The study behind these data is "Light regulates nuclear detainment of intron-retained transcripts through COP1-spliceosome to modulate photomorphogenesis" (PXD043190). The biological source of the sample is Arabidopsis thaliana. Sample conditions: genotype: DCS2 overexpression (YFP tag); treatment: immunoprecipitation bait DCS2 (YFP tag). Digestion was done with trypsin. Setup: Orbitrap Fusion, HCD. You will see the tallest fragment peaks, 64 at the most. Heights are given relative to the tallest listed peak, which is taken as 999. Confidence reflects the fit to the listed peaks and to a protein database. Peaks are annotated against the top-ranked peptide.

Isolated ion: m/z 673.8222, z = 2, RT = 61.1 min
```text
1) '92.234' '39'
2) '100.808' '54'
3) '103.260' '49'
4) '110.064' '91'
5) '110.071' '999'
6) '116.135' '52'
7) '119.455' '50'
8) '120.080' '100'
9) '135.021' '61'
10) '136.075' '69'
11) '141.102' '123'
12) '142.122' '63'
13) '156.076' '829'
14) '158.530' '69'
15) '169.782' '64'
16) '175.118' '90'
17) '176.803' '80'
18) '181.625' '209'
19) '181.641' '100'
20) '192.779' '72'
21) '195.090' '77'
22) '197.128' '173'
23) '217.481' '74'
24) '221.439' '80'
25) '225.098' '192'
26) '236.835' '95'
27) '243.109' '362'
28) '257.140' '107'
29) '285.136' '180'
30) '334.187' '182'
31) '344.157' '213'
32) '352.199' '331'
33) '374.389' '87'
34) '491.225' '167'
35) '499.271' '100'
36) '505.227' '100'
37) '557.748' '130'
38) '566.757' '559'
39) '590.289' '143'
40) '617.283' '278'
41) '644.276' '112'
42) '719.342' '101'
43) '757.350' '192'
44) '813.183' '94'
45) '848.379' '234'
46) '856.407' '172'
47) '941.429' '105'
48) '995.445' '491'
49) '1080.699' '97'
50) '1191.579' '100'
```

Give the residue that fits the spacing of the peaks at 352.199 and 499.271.
The gap comes to 147.072. The residue that fits is phenylalanine (F), residue mass 147.068.

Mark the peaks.
110.071 H immonium, 156.076 y1, 566.757 y9(2+), 995.445 y8, 243.109 y2, 352.199 b3, 617.283 y10(2+), 848.379 y7, 344.157 y3, 225.098 y2-H2O, 757.350 b6, 334.187 b3-H2O, 285.136 int HF, 197.128 b2-H2O, 491.225 y4, 590.289 y5, 557.748 y9-H2O(2+), 257.140 int HF-CO, 719.342 y6, 120.080 F immonium, 499.271 b4, 1191.579 b10, 505.227 int FEEV

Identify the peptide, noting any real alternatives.
1) LTHFEEVFTSH (prob. 99%)

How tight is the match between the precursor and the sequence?
theoretical_mz=673.8224; error=-0.3 ppm.

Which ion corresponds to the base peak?
That peak, m/z 110.071, is H immonium: the immonium ion of histidine.